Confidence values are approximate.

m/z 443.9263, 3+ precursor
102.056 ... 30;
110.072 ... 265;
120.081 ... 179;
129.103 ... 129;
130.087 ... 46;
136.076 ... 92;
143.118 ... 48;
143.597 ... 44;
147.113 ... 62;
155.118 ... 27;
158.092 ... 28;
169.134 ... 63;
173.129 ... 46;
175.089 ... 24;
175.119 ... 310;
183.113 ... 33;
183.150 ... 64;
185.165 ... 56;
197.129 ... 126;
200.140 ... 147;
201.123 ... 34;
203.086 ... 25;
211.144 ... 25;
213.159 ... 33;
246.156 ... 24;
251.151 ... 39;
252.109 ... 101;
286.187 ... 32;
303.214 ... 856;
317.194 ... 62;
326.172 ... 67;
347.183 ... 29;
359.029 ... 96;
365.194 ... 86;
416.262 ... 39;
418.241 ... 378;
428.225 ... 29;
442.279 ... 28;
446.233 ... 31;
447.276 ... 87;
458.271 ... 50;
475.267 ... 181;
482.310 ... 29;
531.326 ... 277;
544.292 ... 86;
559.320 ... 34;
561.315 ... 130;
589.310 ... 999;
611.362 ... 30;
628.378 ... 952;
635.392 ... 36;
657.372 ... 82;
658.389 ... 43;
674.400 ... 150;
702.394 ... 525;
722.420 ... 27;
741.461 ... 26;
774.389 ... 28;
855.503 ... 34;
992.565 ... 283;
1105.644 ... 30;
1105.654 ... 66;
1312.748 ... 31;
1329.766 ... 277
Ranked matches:
  [Gln->pyro-Glu]-QLLHNLPLDKR 99%
PTMs: cyclisation to pyroglutamate on the N-terminus | Theoretical neutral mass: 1328.7565 Da | Precursor mass error: +0.5 ppm | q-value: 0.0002 | Protein: Ubiquitin-activating enzyme E1, putative (Tb08.26A17.680, Q57XC5) | Location: 703-713 | Taxon: Trypanosoma brucei | Observed mass: 1328.757 Da
Assigned peaks:
y1+: 175.119
y2+: 303.214
y3+: 418.241
y4+: 531.326
y5+: 628.378
y6+: 741.461
y7+: 855.503
y8+: 992.565
y9+: 1105.644
b4+: 475.267
b5+: 589.310
b6+: 702.394
y1-NH3+: 158.092
y2-NH3+: 286.187
y2-NH3++: 143.597
a2+: 197.129
a4+: 447.276
a5+: 561.315
a6+: 674.400
precursor+: 1329.766
int. LP-CO: 183.150
int. LP: 211.144
int. LH: 251.151
int. HN: 252.109
int. PLD: 326.172
int. LHN: 365.194
H immonium: 110.072

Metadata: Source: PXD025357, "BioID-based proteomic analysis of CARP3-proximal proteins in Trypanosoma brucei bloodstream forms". Species: Trypanosoma brucei. Protease: trypsin. Mass spectrometer used: Q Exactive. Peaks come from MaxQuant's processed lists, in which most multiply charged fragments are given as 1+.